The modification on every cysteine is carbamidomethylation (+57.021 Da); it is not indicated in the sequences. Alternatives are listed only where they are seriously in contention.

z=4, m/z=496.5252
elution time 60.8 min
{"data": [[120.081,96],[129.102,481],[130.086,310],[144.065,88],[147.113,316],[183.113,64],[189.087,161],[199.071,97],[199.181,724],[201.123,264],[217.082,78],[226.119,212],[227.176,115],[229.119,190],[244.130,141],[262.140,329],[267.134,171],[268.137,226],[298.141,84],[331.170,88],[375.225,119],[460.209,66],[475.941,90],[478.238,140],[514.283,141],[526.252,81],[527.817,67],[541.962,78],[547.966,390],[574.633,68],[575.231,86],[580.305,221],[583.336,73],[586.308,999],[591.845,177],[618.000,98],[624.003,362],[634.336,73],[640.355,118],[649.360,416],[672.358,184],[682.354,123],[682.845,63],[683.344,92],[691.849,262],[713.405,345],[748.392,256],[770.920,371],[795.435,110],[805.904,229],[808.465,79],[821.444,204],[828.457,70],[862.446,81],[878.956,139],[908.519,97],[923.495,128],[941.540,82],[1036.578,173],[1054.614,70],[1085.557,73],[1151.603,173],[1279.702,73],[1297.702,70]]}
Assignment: LLDTDKDQLLRPAEIDK
Confidence: 99%
Precursor mass error: +1.6 ppm
Explained intensity: 68%
Bonds covered: 14 of 16
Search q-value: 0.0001
Observed mass: 1982.072 Da
Order taken from the database: P12-E14
Peak identities: 147.113 y(1); 262.140 y(2); 375.225 y(3); 672.358 y(6); 828.457 y(7); 941.540 y(8); 527.817 y(9)^2+; 591.845 y(10)^2+; 1297.702 y(11); 649.360 y(11)^2+; 713.405 y(12)^2+; 475.941 y(12)^3+; 770.920 y(13)^2+; 514.283 y(13)^3+; 821.444 y(14)^2+; 547.966 y(14)^3+; 878.956 y(15)^2+; 586.308 y(15)^3+; 624.003 y(16)^3+; 227.176 b(2); 129.102 y(1)-H2O; 130.086 y(1)-NH3; 244.130 y(2)-H2O; 583.336 y(10)-NH3^2+; 1279.702 y(11)-H2O; 640.355 y(11)-H2O^2+; 199.181 a(2); 189.087 int(DT-CO); 199.071 int(DT-H2O); 201.123 int(LD-CO); 217.082 int(DT); 229.119 int(LD); 298.141 int(PAE); 526.252 int(PAEID)

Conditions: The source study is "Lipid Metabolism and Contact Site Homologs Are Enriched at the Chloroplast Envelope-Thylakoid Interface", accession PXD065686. The material is from Lathyrus oleraceus. Sample details: material: chloroplast membrane fraction; extract: sucrose gradient membrane fraction, in-gel tryptic digest. Digestion was done with trypsin. What were the spectra measured on? Orbitrap Eclipse.